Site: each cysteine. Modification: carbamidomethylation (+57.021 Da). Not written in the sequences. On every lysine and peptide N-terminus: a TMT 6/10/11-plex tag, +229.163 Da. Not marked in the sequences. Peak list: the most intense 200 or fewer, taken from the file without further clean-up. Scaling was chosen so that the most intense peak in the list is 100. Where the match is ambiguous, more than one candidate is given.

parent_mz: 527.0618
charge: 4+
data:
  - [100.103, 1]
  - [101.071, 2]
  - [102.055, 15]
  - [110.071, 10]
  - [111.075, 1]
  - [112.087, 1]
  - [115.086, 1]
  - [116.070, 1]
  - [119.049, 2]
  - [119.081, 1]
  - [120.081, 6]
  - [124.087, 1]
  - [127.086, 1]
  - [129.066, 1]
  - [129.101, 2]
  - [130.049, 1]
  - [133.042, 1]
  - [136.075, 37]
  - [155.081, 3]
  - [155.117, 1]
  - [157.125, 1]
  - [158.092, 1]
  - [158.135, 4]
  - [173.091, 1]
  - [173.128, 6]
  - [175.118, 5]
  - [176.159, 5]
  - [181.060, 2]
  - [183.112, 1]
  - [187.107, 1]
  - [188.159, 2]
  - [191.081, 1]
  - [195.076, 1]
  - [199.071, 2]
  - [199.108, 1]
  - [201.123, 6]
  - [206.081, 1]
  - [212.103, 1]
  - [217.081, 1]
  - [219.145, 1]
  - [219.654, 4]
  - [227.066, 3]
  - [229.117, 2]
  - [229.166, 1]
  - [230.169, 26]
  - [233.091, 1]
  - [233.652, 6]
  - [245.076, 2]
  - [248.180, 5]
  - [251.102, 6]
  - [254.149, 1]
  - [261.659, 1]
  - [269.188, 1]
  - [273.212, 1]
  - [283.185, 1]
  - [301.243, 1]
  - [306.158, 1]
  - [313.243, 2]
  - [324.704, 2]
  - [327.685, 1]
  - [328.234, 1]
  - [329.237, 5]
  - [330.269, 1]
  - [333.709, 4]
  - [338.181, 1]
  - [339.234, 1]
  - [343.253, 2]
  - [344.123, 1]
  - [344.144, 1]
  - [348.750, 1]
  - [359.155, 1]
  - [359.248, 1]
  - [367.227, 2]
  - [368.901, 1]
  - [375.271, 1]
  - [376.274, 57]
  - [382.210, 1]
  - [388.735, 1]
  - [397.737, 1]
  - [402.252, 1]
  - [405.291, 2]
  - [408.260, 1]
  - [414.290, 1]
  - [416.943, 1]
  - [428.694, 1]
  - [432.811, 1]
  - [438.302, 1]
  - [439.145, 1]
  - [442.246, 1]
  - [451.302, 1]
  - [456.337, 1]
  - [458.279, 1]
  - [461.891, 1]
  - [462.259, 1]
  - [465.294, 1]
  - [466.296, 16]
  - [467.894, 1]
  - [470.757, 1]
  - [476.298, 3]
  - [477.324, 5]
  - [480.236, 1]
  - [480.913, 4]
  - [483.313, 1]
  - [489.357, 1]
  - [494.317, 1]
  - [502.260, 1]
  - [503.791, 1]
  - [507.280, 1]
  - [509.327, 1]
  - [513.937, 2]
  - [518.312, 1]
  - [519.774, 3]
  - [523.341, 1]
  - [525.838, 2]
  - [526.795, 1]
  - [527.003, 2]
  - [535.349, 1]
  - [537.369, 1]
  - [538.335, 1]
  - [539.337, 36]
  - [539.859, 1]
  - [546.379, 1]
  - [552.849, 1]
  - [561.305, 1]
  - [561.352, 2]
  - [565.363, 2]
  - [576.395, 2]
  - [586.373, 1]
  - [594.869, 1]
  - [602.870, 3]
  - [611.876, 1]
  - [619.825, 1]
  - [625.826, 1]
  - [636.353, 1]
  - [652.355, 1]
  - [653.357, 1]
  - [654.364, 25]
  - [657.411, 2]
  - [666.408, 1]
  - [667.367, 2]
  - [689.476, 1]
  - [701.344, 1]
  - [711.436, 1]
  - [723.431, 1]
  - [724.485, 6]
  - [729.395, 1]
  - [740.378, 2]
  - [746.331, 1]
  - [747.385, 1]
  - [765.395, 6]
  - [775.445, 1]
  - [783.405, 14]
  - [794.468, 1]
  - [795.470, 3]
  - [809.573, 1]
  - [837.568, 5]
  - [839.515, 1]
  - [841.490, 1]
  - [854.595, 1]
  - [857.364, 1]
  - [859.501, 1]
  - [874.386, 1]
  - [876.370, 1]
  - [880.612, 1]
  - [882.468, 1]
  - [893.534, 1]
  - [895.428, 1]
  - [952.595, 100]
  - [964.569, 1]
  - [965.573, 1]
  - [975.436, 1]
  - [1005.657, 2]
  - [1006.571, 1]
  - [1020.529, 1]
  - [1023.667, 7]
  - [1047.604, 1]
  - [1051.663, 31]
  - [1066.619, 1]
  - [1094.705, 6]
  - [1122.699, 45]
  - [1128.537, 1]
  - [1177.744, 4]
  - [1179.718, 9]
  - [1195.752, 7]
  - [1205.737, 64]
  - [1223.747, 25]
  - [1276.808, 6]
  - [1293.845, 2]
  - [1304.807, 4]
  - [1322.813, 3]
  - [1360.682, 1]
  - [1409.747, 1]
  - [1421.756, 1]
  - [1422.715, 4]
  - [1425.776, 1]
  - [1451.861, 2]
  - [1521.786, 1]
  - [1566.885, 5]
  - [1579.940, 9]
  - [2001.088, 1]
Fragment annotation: y1 +K at 376.274; y2 +Y at 539.337; y3 +D at 654.364; y3 2+ at 327.685; y4 +E at 783.405; y5 +V at 882.468; b1 +H at 367.227; b2 +K at 724.485; b3 +L at 837.568; b4 +D at 952.595; b5 +V at 1051.663; b6 +A at 1122.699; b7 +T at 1223.747; b8 +V at 1322.813; b9 +E at 1451.861; b10 +D at 1566.885; y1-NH3 at 359.248; y2-NH3 2+ at 261.659; y3-H2O at 636.353; y4-H2O at 765.395; y9-H2O 2+ at 625.826; b6-H2O 2+ at 552.849; b7-H2O at 1205.737; b8-H2O at 1304.807; a1 at 339.234; a3 at 809.573; a5 at 1023.667; a6 at 1094.705; a7 at 1195.752; AT-H2O internal at 155.081; AT internal at 173.091; TV-CO internal at 173.128; TV-H2O internal at 183.112; TV internal at 201.123; ED-CO internal at 217.081; ED-H2O internal at 227.066; LD internal at 229.117; ED internal at 245.076; VED internal at 344.144; KLD internal at 586.373; Imm-E at 102.055; Imm-H at 110.071; Imm-Y at 136.075; whole tag at 230.169; Imm-H iso1 at 111.075
Suggested sequence: HKLDVATVEDYK (secure)
Molecular formula: C87[13C]12H160N19[15N]3O27
Monoisotopic mass: 2104.2137 Da
Precursor error: +2.1 ppm
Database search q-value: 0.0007
Observed mass: 2104.218 Da

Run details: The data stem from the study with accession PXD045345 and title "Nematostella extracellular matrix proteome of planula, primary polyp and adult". This sample is of Nematostella vectensis origin. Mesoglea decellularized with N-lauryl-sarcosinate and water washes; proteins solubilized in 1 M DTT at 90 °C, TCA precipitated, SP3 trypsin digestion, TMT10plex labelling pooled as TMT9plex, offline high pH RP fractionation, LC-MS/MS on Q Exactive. The sample: material: decellularized mesoglea (extracellular matrix). Digestion was done with trypsin. Source instrument: Q Exactive.